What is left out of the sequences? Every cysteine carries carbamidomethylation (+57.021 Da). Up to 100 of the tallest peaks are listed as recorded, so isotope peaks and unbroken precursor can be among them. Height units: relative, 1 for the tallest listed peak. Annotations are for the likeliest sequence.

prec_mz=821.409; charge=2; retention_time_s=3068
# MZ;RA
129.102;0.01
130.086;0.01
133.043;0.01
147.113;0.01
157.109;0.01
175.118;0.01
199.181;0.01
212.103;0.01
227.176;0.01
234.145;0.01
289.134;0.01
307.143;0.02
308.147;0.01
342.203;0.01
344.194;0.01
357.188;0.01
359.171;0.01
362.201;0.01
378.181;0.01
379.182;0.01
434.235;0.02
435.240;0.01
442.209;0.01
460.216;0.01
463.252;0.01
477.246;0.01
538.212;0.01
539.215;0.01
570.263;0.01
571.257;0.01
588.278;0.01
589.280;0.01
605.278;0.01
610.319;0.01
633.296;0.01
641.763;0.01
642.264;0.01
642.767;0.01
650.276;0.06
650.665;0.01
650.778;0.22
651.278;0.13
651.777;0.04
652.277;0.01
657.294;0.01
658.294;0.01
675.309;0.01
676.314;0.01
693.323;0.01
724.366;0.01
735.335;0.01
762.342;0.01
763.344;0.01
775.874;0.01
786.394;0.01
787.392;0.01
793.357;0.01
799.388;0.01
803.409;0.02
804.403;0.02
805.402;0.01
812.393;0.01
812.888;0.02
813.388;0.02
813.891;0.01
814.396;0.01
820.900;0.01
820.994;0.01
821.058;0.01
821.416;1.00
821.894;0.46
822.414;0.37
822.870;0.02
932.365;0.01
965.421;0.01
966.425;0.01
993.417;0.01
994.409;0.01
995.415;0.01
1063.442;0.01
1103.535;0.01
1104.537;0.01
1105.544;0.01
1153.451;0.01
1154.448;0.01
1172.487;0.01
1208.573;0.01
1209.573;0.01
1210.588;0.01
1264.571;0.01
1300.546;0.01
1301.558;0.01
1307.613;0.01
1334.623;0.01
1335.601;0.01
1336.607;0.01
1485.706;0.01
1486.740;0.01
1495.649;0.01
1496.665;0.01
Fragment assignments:
- y1, 175.118
- y4, 434.235
- y13, 1485.706
- b3, 357.188
- b10, 1208.573
- y1-H2O, 157.109
- b12-NH3++, 675.309
- precursor-H2O++, 812.393
- precursor-NH3++, 812.888
- y4 iso1, 435.240
- precursor-NH3++ iso1, 813.388
- precursor-NH3++ iso2, 813.891
- precursor-NH3++ iso3, 814.396
- b10 iso1, 1209.573
Candidate: RAEIANFQYDASTR (low, 60%); else another sequence or form (low, 40%)
Measured neutral mass: 1640.803 Da
Further peaks fit a co-eluting peptide: ILDPRDTYECACK (2+), giving y1 147.113, b2 227.176, y2 307.143, b3 342.203, y3 378.181, y4 538.212, b9 1103.535

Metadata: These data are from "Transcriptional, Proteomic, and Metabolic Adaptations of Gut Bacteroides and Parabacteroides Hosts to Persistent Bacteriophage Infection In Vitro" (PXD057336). Proteolysis: trypsin. How were the spectra acquired? On Orbitrap Exploris 480, using HCD.